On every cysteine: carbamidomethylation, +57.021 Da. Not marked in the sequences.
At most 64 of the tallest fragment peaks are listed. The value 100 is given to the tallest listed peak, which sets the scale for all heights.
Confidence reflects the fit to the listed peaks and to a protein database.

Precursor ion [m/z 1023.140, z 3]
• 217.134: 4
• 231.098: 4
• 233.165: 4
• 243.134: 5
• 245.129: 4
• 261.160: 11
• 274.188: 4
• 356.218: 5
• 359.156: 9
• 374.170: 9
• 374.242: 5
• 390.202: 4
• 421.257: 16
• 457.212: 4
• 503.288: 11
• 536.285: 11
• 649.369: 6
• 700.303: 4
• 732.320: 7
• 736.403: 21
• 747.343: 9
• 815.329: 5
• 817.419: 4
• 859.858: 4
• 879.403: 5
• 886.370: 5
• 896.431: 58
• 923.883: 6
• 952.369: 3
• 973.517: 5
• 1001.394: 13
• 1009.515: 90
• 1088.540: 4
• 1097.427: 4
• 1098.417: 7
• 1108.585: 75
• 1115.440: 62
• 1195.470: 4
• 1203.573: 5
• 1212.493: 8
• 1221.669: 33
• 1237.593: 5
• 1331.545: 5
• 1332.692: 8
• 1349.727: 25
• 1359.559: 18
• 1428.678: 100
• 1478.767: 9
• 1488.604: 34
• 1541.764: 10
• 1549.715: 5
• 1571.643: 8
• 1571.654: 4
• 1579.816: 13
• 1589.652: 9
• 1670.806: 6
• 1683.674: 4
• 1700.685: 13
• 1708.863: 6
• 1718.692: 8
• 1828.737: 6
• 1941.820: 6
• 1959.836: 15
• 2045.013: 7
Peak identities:
* 274.188 = y2+
* 421.257 = y3+
* 536.285 = y4+
* 649.369 = y5+
* 736.403 = y6+
* 896.431 = y7+
* 1009.515 = y8+
* 1108.585 = y9+
* 1221.669 = y10+
* 1349.727 = y11+
* 1478.767 = y12+
* 1579.816 = y13+
* 1708.863 = y14+
* 700.303 = b6+
* 815.329 = b7+
* 886.370 = b8+
* 1001.394 = b9+
* 1115.440 = b10+
* 1212.493 = b11+
* 1359.559 = b12+
* 1488.604 = b13+
* 1589.652 = b14+
* 1718.692 = b15+
* 859.858 = b15++
* 923.883 = b16++
* 1959.836 = b17+
* 879.403 = y7-NH3+
* 1332.692 = y11-NH3+
* 1097.427 = b10-H2O+
* 1098.417 = b10-NH3+
* 1195.470 = b11-NH3+
* 1571.643 = b14-H2O+
* 1700.685 = b15-H2O+
* 1828.737 = b16-H2O+
* 1941.820 = b17-H2O+
* 217.134 = internal-PF-CO
* 231.098 = internal-ET
* 245.129 = internal-PF
* 359.156 = internal-TEQ
* 374.170 = internal-PFE
* 732.320 = internal-PFETEQ
Proposed peptide: YAEAQHDADNPFETEQLVICSLDFVR - 99%
Modified residues: only the fixed ones
Molecular formula: C134H199N35O46S
Intensity explained: 74%
Bonds covered: 19 of 25
Protein: RNA polymerase-associated protein RapA (rapA, A0A3R8Z3N8)
Position in protein: 235-260
Species: Enterobacter cloacae
Precursor neutral mass: 3066.398 Da

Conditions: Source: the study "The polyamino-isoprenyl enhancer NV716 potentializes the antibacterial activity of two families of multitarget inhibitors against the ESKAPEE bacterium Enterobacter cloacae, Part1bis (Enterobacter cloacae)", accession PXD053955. Sample species: Enterobacter cloacae. Conditions of this sample: strain: ATCC 23355; material: cell lysate; extract: streptavidin enrichment of click-labelled proteins. Proteins were subjected to digestion with trypsin. Instrument for these spectra: Q Exactive Plus. These are deconvoluted peaks, so an ion of higher charge, the precursor included, can appear at its 1+ m/z.